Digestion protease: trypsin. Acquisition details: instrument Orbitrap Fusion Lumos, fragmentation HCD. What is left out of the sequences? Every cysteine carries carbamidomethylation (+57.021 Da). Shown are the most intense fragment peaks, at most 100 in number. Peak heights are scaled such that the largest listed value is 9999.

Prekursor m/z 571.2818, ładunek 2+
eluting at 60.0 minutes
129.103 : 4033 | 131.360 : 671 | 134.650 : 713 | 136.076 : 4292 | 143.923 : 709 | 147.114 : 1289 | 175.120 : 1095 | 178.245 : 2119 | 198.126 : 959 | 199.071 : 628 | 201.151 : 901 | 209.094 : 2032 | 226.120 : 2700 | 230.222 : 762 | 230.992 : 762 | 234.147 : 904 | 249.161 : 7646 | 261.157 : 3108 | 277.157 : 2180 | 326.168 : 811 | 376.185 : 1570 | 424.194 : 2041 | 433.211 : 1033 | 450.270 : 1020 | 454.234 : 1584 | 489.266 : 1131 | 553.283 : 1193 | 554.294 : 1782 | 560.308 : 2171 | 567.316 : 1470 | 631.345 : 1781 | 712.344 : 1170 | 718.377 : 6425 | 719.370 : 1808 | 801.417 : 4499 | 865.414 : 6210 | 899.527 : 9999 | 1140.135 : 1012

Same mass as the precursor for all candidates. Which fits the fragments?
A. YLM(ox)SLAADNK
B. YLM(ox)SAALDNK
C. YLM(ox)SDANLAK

Option: B; peptide: YLM(ox)SAALDNK. Matched b and y ion counts: 9 for A, 11 for B and 7 for C.

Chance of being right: 0.99
Ions assigned: {"129.103": "y1-H2O", "136.076": "immonium Y", "147.114": "y1", "249.161": "a2", "261.157": "y2", "277.157": "b2", "376.185": "y3", "424.194": "b3", "433.211": "y8²⁺", "489.266": "y4", "560.308": "y5", "631.345": "y6", "718.377": "y7", "801.417": "y8-CH4SO", "865.414": "y8"}